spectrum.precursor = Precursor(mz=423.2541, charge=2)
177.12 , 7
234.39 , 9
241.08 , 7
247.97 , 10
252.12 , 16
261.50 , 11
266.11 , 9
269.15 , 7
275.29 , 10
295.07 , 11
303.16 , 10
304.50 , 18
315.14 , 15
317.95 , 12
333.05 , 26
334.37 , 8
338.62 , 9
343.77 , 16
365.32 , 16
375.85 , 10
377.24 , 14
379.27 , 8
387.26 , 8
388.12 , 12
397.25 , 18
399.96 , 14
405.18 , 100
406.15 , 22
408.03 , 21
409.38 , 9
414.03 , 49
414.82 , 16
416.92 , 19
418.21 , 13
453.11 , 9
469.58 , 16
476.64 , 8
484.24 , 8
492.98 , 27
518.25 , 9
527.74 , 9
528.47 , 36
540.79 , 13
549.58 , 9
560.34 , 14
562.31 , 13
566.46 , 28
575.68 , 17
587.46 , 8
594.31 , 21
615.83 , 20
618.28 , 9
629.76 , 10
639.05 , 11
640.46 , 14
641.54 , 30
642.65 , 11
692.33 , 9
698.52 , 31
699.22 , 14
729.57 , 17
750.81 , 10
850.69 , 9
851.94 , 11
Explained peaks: y2 at 252.12 | y3 at 365.32 | y4 at 528.47 | y5 at 641.54 | y6 at 698.52 | b5 at 594.31 | a2 at 177.12 | prec-H2O++ at 414.03 | y5 isotope at 642.65
Likeliest peptide: FGLYLPK(+8)
Est. probability: 99%
Mods: a heavy SILAC label on K7 | Molecular formula: C37[13C]6H64N6[15N]2O9 | Calculated monoisotopic mass: 844.4938 Da | Matched intensity: 22% | Source protein: Electrogenic aspartate/glutamate antiporter SLC25A12, mitochondrial (Slc25a12, Q8BH59) | Location: 653-659 | Protein's organism: Mus musculus | Neutral mass: 844.494 Da

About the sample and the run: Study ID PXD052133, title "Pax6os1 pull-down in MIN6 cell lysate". The sample was prepared from Mus musculus. RNA pull-down to identify proteins binding the lncRNA Pax6os1 in the mouse insulinoma beta cell line MIN6. In vitro transcribed aptamer-tagged Pax6os1 or a control Slc16a1 3' UTR RNA was incubated with heavy or light SILAC-labelled MIN6 lysates respectively, and the eluates were mixed and analysed in two replicate sets. Experimental condition: strain: MIN6; material: cell lysate; treatment: RNA pull-down; bait: Pax6os1 (heavy) mixed with Slc16a1 3' UTR control (light). Protein cleavage by trypsin. Fragmentation was carried out by CID, with Orbitrap Fusion as the instrument. Expect fragment mass errors of up to 0.5 m/z.